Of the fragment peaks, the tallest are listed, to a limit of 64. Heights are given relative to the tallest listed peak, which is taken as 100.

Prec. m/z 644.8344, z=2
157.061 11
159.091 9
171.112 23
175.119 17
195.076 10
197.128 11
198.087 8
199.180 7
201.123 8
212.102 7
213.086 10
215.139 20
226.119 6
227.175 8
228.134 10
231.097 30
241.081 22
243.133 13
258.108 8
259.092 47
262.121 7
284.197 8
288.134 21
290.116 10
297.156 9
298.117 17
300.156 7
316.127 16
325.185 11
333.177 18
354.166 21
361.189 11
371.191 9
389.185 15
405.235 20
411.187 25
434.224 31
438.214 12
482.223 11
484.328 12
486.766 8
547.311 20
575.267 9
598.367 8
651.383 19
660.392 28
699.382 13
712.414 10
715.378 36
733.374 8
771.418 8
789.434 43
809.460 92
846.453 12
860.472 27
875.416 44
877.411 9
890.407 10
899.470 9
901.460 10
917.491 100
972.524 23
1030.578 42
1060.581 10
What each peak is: 333.18 is y3 +GEK, 434.22 is y4 +T, 547.31 is y5 +L, 660.39 is y6 +L, 789.43 is y7 +E, 860.47 is y8 +A, 917.49 is y9 +G, 1030.58 is y10 +L, 259.09 is b2 +EE, 771.42 is y7-H2O, 241.08 is b2-H2O, 354.17 is b3-H2O, 411.19 is b4-H2O, 482.22 is b5-H2O, 231.10 is a2, 171.11 is LG internal, 197.13 is LT-H2O internal, 199.18 is LL-CO internal, 215.14 is LT internal, 227.18 is LL internal, 243.13 is EL internal, 258.11 is GAE internal, 300.16 is ELG internal, 371.19 is ELGA internal
Candidate: EELGAELLTGEK
Certainty: confident
Calculated mass: 1287.6558 Da
Bond coverage: 8 of 11
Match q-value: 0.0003
Order not shown by the fragments: G10-K12

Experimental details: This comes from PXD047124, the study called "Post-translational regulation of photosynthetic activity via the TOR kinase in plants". Taxonomy: Nicotiana benthamiana. Recorded for this sample: material: leaf; treatment: biotin labelling; time: 30 min; extract: streptavidin enrichment of biotinylated proteins. Proteins were proteolysed with trypsin. Instrument = Q Exactive; fragmentation = HCD.